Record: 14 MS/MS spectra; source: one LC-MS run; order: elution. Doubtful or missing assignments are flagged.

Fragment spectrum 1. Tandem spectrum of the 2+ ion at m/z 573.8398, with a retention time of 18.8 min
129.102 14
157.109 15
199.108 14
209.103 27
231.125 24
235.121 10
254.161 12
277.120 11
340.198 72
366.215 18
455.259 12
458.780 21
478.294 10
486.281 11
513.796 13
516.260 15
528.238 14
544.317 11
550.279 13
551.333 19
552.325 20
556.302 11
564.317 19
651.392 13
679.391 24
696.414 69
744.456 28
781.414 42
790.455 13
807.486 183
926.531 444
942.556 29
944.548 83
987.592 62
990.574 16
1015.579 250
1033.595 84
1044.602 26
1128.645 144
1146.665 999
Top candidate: RPTPVQKHAI [near certain, 99%]
Bond coverage: 7 of 9
Peak labels: 254.16 [b2] | 340.20 [y3] | 551.33 [b5] | 651.39 [a6] | 679.39 [b6] | 790.46 [b7-NH3] | 807.49 [b7] | 926.53 [b8-H2O] | 944.55 [b8] | 987.59 [a9] | 990.57 [y9] | 1015.58 [b9]

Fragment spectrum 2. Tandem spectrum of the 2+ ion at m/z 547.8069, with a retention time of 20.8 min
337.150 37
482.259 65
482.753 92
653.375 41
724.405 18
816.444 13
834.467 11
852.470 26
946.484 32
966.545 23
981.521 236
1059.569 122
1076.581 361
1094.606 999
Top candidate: QPQAPRREI [very likely, 90%]
Bond coverage: 3 of 8
Protein match: Rho GTPase-activating protein 31 (ARHGAP31, Q2M1Z3)
Peak labels: 337.15 [b3-NH3] | 482.26 [b8++] | 653.38 [y5-NH3] | 724.41 [y6-NH3] | 816.44 [b7-H2O] | 834.47 [b7] | 852.47 [y7-NH3] | 946.48 [b8-NH3] | 966.55 [y8] | 1094.61 [precursor]

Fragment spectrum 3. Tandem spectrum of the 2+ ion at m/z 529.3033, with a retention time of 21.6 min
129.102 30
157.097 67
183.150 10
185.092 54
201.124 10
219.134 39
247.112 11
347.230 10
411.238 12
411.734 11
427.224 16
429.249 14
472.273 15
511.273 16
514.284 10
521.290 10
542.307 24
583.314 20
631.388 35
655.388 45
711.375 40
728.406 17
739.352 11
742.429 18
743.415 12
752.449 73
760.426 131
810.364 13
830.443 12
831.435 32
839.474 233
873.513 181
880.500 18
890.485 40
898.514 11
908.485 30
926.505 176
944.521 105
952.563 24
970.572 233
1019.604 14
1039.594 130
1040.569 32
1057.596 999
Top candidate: SPIERQKSL [near certain, 99%]
Bond coverage: 8 of 8
Protein match: WD repeat- and FYVE domain-containing protein 4 (WDFY4, Q6ZS81)
Peak labels: 157.10 [a2] | 185.09 [b2] | 201.12 [y2-H2O] | 219.13 [y2] | 347.23 [y3] | 411.24 [b7-H2O++] | 411.73 [b7-NH3++] | 427.22 [b4] | 542.31 [ERQK internal] | 583.31 [b5] | 631.39 [y5] | 711.38 [b6] | 742.43 [y6-H2O] | 743.42 [y6-NH3] | 760.43 [y6] | 839.47 [b7] | 873.51 [y7] | 898.51 [a8] | 908.49 [b8-H2O] | 926.51 [b8] | 952.56 [y8-H2O] | 970.57 [y8] | 1057.60 [precursor]

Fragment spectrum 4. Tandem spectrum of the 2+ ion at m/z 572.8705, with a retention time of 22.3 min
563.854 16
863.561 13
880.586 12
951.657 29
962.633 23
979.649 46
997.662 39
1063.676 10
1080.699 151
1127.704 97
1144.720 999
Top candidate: KPRRTKLVF [very likely, 90%]
Bond coverage: 2 of 8
Protein match: AF4/FMR2 family member 4 (AFF4, Q9UHB7)
Peak labels: 563.85 [precursor-H2O++] | 863.56 [b7-NH3] | 880.59 [b7] | 951.66 [a8] | 962.63 [b8-NH3] | 979.65 [b8]

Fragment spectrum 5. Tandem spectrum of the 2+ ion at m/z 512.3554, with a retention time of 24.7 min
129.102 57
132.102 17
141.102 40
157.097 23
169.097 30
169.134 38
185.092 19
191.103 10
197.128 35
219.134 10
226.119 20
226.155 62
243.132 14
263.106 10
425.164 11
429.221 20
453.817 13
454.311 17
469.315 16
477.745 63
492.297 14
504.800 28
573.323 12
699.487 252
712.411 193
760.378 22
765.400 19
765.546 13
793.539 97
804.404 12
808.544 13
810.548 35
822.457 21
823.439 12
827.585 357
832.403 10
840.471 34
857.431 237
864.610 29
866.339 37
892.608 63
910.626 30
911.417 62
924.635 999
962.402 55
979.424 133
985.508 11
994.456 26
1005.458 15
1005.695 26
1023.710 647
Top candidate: VPKGKRLIL [near certain, 99%]
Bond coverage: 4 of 8
Protein match: Discoidin, CUB and LCCL domain-containing protein 1 (DCBLD1, Q8N8Z6)
Peak labels: 132.10 [y1] | 169.13 [a2] | 197.13 [b2] | 226.16 [PK internal] | 454.31 [y8-NH3++] | 699.49 [y6] | 810.55 [y7-NH3] | 827.59 [y7] | 864.61 [a8] | 892.61 [b8] | 924.64 [y8]

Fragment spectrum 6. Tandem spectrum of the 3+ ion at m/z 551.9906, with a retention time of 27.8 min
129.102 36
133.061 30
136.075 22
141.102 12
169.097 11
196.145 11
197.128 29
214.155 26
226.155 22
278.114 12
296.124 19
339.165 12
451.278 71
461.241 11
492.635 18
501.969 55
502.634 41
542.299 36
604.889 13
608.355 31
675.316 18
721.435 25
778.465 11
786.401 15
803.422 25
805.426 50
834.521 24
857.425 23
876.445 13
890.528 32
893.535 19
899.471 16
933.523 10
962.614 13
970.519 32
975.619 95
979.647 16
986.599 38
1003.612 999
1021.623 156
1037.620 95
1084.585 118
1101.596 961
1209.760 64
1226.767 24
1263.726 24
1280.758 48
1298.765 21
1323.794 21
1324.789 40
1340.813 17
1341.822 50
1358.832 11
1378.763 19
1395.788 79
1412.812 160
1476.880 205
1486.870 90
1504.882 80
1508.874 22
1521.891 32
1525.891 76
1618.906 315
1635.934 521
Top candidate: QLNLRLLKKHNYN [near certain, 99%]
Bond coverage: 7 of 12
Protein match: Next to BRCA1 gene 1 protein (NBR1, Q14596)
Peak labels: 133.06 [y1] | 136.08 [Imm-Y] | 214.16 [a2] | 278.11 [y2-H2O] | 296.12 [y2] | 339.17 [b3-NH3] | 608.36 [b5-NH3] | 675.32 [y5] | 721.44 [b6-NH3] | 803.42 [y6] | 834.52 [b7-NH3] | 899.47 [y7-NH3] | 962.61 [b8-NH3] | 979.65 [b8] | 1226.77 [b10-H2O] | 1298.77 [y10] | 1340.81 [b11-H2O] | 1341.82 [b11-NH3] | 1358.83 [b11] | 1395.79 [y11-NH3] | 1412.81 [y11] | 1504.88 [b12-NH3] | 1508.87 [y12-NH3] | 1521.89 [b12] | 1525.89 [y12]

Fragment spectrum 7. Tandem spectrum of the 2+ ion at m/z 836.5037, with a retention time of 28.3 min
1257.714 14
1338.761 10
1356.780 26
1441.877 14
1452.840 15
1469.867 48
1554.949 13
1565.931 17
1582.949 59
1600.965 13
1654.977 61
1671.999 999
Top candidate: RNFERNKAIKVIIA [very likely, 90%]
Bond coverage: 4 of 13
Protein match: C-C chemokine receptor type 7 (CCR7, P32248)
Peak labels: 1257.71 [b10] | 1338.76 [b11-H2O] | 1356.78 [b11] | 1441.88 [a12] | 1452.84 [b12-NH3] | 1469.87 [b12] | 1554.95 [a13] | 1565.93 [b13-NH3] | 1582.95 [b13] | 1672.00 [precursor]

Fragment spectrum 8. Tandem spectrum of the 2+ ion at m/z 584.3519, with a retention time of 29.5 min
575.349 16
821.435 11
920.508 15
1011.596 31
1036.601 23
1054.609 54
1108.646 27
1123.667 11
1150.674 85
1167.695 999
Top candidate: RPGGNRVTVVL [toss-up, 60%]
Peak labels: 575.35 [precursor-H2O++] | 821.44 [b8-NH3] | 920.51 [b9-NH3] | 1011.60 [y10] | 1036.60 [b10] | 1167.70 [precursor]

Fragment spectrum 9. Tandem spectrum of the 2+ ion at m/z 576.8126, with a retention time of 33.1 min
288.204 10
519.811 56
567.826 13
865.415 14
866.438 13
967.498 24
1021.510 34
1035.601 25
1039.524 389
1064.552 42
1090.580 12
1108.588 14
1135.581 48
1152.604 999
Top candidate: APTYRFERL [very likely, 90%]
Bond coverage: 2 of 8
Protein match: Phosphatidylinositol 3,4,5-trisphosphate 5-phosphatase 1 (INPP5D, Q92835)
Peak labels: 288.20 [y2] | 865.42 [b7] | 866.44 [y6-NH3] | 967.50 [y7-NH3] | 1021.51 [b8] | 1064.55 [y8-NH3]

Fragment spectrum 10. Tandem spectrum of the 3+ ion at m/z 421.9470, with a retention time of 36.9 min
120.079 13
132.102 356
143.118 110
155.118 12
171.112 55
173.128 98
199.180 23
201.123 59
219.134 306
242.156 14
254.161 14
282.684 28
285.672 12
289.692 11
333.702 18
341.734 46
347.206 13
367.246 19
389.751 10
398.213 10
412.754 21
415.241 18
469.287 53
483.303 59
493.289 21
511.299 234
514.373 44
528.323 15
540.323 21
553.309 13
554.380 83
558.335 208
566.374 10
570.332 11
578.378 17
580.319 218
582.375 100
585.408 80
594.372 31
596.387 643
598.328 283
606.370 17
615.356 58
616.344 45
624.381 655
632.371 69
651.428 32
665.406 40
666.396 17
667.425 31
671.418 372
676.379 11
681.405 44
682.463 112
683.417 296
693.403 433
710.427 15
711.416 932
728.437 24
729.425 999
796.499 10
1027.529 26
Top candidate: SPRKLPALRLL [very likely, 90%]
Bond coverage: 5 of 10
Protein match: Mediator of RNA polymerase II transcription subunit 25 (MED25, Q71SY5)
Peak labels: 132.10 [y1] | 282.68 [b5-H2O++] | 341.73 [y6++] | 469.29 [b4] | 514.37 [y4] | 554.38 [a5] | 582.38 [b5] | 585.41 [y5] | 682.46 [y6]

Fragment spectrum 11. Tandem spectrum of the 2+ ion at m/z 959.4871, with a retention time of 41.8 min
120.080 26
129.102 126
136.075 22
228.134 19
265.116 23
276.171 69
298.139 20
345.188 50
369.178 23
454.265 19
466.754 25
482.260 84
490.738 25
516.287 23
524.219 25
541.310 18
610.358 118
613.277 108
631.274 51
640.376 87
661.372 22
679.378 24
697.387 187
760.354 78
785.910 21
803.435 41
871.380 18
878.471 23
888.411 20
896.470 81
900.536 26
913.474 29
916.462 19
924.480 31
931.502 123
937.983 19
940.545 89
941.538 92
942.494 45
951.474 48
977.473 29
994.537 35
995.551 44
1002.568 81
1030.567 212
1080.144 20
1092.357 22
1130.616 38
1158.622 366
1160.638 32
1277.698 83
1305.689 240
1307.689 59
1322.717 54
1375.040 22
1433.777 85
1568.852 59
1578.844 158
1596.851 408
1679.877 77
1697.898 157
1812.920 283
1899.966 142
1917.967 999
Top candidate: STRPVVYQVQFKYTDS [near certain, 99%]
Bond coverage: 12 of 15
Protein match: Interferon gamma receptor 2 (IFNGR2, P38484)
Peak labels: 120.08 [Imm-F] | 136.08 [Imm-Y] | 228.13 [QV internal] | 265.12 [YT internal] | 276.17 [FK internal] | 345.19 [b3] | 541.31 [b5] | 613.28 [y5] | 640.38 [b6] | 760.35 [y6] | 803.44 [b7] | 871.38 [y7-NH3] | 888.41 [y7] | 913.47 [b8-H2O] | 931.50 [b8] | 1002.57 [a9] | 1030.57 [b9] | 1158.62 [b10] | 1277.70 [a11] | 1305.69 [b11] | 1433.78 [b12] | 1568.85 [a13] | 1578.84 [b13-H2O] | 1596.85 [b13] | 1679.88 [b14-H2O] | 1697.90 [b14] | 1812.92 [b15] | 1917.97 [precursor]

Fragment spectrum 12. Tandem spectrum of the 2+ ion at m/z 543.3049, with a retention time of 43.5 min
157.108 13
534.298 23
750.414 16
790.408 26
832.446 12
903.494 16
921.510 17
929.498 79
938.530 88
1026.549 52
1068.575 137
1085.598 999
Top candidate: RPGWPRGLF [very likely, 90%]
Bond coverage: 3 of 8
Protein match: Tetratricopeptide repeat protein 31 (TTC31, Q49AM3)
Peak labels: 534.30 [precursor-H2O++] | 750.41 [b6] | 790.41 [b7-NH3] | 832.45 [y7] | 903.49 [b8-NH3] | 929.50 [y8] | 1085.60 [precursor]

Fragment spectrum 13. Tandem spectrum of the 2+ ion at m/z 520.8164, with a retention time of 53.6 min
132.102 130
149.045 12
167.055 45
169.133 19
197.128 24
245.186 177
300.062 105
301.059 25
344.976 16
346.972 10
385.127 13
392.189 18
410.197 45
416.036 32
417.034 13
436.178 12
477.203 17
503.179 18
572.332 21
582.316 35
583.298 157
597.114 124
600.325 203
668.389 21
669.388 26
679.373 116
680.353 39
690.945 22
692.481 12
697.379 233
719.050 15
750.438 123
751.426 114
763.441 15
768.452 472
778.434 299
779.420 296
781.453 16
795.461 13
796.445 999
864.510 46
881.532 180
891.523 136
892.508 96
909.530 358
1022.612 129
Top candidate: QPRFAPVLI [near certain, 99%]
Bond coverage: 4 of 8
Protein match: U3 small nucleolar RNA-associated protein 15 homolog (UTP15, Q8TED0)
Peak labels: 132.10 [y1] | 169.13 [PV-CO internal] | 197.13 [PV internal] | 245.19 [y2] | 572.33 [a5] | 582.32 [b5-H2O] | 583.30 [b5-NH3] | 600.33 [b5] | 668.39 [PRFAPV internal] | 679.37 [b6-H2O] | 680.35 [b6-NH3] | 697.38 [b6] | 768.45 [a7] | 778.43 [b7-H2O] | 779.42 [b7-NH3] | 796.45 [b7] | 881.53 [a8] | 891.52 [b8-H2O] | 892.51 [b8-NH3] | 909.53 [b8]

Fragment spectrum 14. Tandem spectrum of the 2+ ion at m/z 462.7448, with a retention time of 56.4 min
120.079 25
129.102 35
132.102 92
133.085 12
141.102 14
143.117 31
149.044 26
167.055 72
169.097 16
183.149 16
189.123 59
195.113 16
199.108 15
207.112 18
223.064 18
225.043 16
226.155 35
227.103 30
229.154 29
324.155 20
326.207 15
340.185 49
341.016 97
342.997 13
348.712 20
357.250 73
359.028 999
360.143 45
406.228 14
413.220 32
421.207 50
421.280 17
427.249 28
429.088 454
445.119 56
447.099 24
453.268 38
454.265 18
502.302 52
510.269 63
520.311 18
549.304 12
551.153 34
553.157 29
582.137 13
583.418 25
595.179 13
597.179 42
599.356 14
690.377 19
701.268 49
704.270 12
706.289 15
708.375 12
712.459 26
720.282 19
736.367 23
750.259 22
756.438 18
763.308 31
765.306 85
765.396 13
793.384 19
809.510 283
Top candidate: FPAPPPEGL [very likely, 90%]
Bond coverage: 4 of 8
Protein match: Homeobox protein SIX5 (SIX5, Q8N196)
Peak labels: 120.08 [Imm-F] | 132.10 [y1] | 189.12 [y2] | 413.22 [b4] | 510.27 [b5] | 708.38 [a7] | 736.37 [b7] | 765.40 [a8] | 793.38 [b8]

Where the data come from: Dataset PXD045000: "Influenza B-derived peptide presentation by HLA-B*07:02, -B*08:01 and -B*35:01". The biological material was derived from Homo sapiens. The study identifies influenza B virus peptides presented by HLA-B*07:02, -B*08:01 and -B*35:01, using C1R B-lymphoblastoid cells transfected with each allele, infected with influenza B or left uninfected, and profiling HLA class I immunopeptidomes. This deposit holds the uninfected C1R.B*07:02 and C1R.B*35:01 samples, each split into 9 peptide fraction pools. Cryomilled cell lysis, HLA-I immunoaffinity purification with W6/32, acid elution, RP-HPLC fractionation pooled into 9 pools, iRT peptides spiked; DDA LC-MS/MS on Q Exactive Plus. Sample details: strain: C1R.B*07:02; material: B-lymphoblastoid cells; genotype: transfected with HLA-B*07:02; treatment: uninfected; extract: HLA class I peptides immunopurified with W6/32 antibody; fraction: pool 7. The peptides were measured without protease digestion.